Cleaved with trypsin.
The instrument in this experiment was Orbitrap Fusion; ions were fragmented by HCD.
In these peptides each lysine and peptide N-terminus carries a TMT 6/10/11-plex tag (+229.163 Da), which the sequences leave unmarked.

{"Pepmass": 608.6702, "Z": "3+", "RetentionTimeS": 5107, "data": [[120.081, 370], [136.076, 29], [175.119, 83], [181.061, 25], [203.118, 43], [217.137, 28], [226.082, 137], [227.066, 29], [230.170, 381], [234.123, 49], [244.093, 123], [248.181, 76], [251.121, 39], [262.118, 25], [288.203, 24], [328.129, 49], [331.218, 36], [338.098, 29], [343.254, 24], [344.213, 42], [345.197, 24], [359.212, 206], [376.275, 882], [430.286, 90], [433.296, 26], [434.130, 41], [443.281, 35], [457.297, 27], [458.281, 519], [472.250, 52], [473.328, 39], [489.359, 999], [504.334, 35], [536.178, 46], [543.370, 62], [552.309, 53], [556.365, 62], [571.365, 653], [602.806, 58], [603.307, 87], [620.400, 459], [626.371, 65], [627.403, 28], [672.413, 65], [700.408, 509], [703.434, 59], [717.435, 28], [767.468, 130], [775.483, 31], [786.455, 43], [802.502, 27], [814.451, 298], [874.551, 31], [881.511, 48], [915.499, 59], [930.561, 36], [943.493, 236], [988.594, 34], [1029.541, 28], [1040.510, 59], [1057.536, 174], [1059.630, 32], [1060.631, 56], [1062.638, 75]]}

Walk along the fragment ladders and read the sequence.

The precursor appears at m/z 608.6702 with charge 3+; its neutral mass is 1822.989 Da.

Series: y; read from: C-terminus; start: water plus a proton (19.018):
y1 376.275: +357.257 = K(+229.16)
y2 489.359: +113.084 = L/I
y3 620.400: +131.041 = M
y4 767.468: +147.068 = F
y5 881.511: +114.043 = N
What remains between the final y ion and the whole peptide (MH+)? 942.49 = an unassigned stretch

b series read N-terminus first; origin at a proton (1.007):
b1 359.212: +358.205 = E with the terminal +229.16
b2 458.281: +99.069 = V
b3 571.365: +113.084 = L/I
b4 700.408: +129.043 = E
b5 814.451: +114.043 = N
b6 943.493: +129.042 = E
b7 1057.536: +114.043 = N

The peptide EVIENENFMLK is the match, with a theoretical mass of 1822.990 Da. These steps cannot tell L from I.

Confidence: 99%
Fragment matches:
m/z 376.275: y1
m/z 489.359: y2
m/z 620.400: y3
m/z 767.468: y4
m/z 881.511: y5
m/z 359.212: b1
m/z 458.281: b2
m/z 571.365: b3
m/z 700.408: b4
m/z 814.451: b5
m/z 943.493: b6
m/z 1057.536: b7
m/z 1040.510: b7-NH3
m/z 331.218: a1
m/z 430.286: a2
m/z 543.370: a3
m/z 672.413: a4
m/z 786.455: a5
m/z 915.499: a6
m/z 1029.541: a7
m/z 226.082: internal-EN-H2O
m/z 234.123: internal-NF-CO
m/z 244.093: internal-EN
m/z 262.118: internal-NF
m/z 120.081: imm(F)
m/z 230.170: whole tag